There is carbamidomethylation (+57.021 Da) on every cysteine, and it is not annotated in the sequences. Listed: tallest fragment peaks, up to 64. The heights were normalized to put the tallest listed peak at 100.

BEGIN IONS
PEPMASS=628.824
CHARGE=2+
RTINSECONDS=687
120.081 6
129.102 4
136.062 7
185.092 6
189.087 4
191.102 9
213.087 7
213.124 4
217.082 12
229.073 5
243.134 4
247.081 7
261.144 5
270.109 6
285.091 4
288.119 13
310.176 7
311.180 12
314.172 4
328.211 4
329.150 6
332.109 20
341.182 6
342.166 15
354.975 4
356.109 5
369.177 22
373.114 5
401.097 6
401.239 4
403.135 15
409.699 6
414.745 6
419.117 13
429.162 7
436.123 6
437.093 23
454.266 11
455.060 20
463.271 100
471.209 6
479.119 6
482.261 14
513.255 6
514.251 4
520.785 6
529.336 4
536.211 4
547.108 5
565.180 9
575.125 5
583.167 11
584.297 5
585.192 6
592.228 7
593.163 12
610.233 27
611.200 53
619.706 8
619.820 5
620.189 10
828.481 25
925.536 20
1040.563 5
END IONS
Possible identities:
1) TDDPPTTKPLTA: near certain, 99%
PTMs: none; Bonds covered: 7 of 11; Protein: NADH dehydrogenase [ubiquinone] 1 alpha subcomplex subunit 12 (NDUFA12, Q9UI09); Residues: 94-105; Species: Homo sapiens; Neutral mass: 1255.633 Da; Order not shown by the fragments: T1-D2, P5-T7, P9-L10
Annotation: {"y2+": 191.102, "y4+": 401.239, "y5+": 529.336, "y8+": 828.481, "y8++": 414.745, "y9+": 925.536, "y9++": 463.271, "y10+": 1040.563, "y10++": 520.785, "b2+": 217.082, "b3+": 332.109, "b4+": 429.162, "b11++": 584.297, "y9-H2O++": 454.266, "a2+": 189.087, "parent-H2O++": 619.820}

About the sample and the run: The sample originates from Homo sapiens. Sample conditions: strain: A375; material: melanoma cells; genotype: wild type; extract: MHC class I immunopeptides (mild acid elution); method: Orbitrap Astral, data dependent acquisition. There was no protease digestion in this experiment. Note that fragmentation was by HCD.